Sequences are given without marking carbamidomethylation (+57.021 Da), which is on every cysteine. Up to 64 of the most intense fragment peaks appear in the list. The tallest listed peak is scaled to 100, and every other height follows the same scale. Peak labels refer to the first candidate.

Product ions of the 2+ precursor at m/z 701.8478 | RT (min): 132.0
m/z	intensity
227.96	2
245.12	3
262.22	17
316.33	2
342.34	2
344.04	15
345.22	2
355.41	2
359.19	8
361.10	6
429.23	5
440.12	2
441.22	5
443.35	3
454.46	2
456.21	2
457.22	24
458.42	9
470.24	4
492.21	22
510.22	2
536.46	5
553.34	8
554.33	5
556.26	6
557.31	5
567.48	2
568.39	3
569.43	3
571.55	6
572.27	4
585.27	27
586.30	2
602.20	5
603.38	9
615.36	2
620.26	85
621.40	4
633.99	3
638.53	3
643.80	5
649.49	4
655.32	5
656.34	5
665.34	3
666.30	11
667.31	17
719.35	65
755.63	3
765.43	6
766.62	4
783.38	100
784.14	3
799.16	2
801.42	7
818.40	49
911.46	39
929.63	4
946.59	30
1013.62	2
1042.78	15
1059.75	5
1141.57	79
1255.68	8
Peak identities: 262.22 is y_2, 361.10 is y_3, 492.21 is y_4, 620.26 is y_5, 719.35 is y_6, 818.40 is y_7, 946.59 is y_8, 344.04 is b_3, 457.22 is b_4, 585.27 is b_5, 783.38 is b_7, 911.46 is b_8, 1141.57 is b_10, 1255.68 is b_11, 245.12 is y_2-NH3, 602.20 is y_5-H2O, 603.38 is y_5-NH3, 801.42 is y_7-NH3, 568.39 is b_5-NH3, 666.30 is b_6-H2O, 667.31 is b_6-NH3, 765.43 is b_7-H2O, 429.23 is a_4, 586.30 is b_5 isotope, 621.40 is y_5 isotope
Possible sequences: {"DDLLQVVQMVNE": "very high, 99%"}
PTMs: none | Chemical formula: C59H99N15O22S | Monoisotopic mass: 1401.6810 Da | Precursor mass error: +0.0 ppm | Cleavages seen: 9 of 11 | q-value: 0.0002 | Protein match: Transcription initiation factor TFIID subunit 14 (tfg3, O94436) | Organism: Schizosaccharomyces pombe | Precursor neutral mass: 1401.681 Da

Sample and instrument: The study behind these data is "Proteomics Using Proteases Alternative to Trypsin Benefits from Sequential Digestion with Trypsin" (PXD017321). The sample under study is from Schizosaccharomyces pombe OY26. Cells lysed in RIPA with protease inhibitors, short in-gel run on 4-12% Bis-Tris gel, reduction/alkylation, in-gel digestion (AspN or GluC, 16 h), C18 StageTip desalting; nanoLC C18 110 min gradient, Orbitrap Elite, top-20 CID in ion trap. Sample details: strain: oy26; material: whole cell lysate; extract: in-gel digest with GluC. The peptides result from digestion with Glu-C. Which instrument and fragmentation? LTQ Orbitrap Elite and CID. Expect fragment mass errors of up to 0.5 m/z.